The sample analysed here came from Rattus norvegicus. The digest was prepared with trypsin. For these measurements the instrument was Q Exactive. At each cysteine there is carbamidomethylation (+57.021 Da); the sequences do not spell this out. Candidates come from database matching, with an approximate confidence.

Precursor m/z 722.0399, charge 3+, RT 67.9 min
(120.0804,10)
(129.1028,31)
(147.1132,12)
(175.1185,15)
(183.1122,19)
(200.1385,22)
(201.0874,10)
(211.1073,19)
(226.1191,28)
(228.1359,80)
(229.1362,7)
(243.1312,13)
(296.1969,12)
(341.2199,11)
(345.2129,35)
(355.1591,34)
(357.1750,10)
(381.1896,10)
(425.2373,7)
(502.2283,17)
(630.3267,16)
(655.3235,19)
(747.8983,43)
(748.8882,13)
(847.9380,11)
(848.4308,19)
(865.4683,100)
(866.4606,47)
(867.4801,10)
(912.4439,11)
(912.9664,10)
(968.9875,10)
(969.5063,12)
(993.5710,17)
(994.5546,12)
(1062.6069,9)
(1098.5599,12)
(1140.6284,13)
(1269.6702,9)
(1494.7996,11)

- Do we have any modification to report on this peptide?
  No, there is none to report.

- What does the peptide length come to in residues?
  19 residues long.

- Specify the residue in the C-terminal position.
  Residue: arginine (R).

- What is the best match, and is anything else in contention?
  INLEAEPQEFKPIGTAHNR 0.99

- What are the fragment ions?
  120.0804 (imm. F), 175.1185 (y(1)), 200.1385 (a(2)), 201.0874 (int EA), 211.1073 (b(2)-NH3), 226.1191 (int PQ), 228.1359 (b(2)), 341.2199 (b(3)), 502.2283 (int PQEF), 630.3267 (int PQEFK), 655.3235 (y(6)), 747.8983 (y(13)^2), 847.9380 (y(15)^2), 848.4308 (y(8)-NH3), 865.4683 (y(8)), 912.4439 (y(16)^2), 968.9875 (y(17)^2), 993.5710 (y(9)), 1140.6284 (y(10)), 1269.6702 (y(11)), 1494.7996 (y(13))

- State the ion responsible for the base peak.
  m/z 865.4683 is y(8): the last 8 residues (PIGTAHNR), charge 1+.

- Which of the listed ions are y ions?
  y1, y6, y8, y9, y10, y11, y13, y15, y16 and y17.